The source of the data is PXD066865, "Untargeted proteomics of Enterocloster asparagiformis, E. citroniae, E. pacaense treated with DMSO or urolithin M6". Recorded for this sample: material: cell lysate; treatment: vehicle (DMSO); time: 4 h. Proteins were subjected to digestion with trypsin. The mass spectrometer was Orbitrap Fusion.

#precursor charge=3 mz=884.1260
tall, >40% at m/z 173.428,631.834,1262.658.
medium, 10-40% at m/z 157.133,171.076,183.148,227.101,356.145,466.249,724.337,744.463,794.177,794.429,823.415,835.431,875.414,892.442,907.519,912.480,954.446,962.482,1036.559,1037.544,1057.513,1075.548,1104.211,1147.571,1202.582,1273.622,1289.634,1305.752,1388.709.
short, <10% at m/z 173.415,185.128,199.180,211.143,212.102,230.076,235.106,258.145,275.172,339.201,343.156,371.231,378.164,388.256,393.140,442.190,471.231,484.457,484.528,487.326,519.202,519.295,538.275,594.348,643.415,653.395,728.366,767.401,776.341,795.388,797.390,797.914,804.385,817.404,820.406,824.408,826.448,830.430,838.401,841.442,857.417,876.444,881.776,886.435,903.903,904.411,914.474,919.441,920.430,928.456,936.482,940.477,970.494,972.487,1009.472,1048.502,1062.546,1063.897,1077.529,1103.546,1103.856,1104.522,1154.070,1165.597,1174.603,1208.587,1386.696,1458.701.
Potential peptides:
#1 KLEPMELAYVDVPEEYTGVVIQK (99%)
Modifications: none | Monoisotopic mass: 2649.3612 Da | Matched intensity: 31% | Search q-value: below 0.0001 | Precursor neutral mass: 2649.356 Da
What each peak is:
mz,ion
1262.658,y(11)
631.834,y(11)^2
912.480,b(8)
1388.709,b(12)
1289.634,b(11)
1075.548,b(9)
1036.559,y(9)
907.519,y(8)
356.145,PEE internal
744.463,y(7)
388.256,y(3)
538.275,b(9)^2
841.442,b(7)
1165.597,y(10)
643.415,y(6)
824.408,b(7)-NH3
487.326,y(4)
1174.603,b(10)
378.164,YVD internal
275.172,y(2)
728.366,b(6)
371.231,b(3)
258.145,y(2)-NH3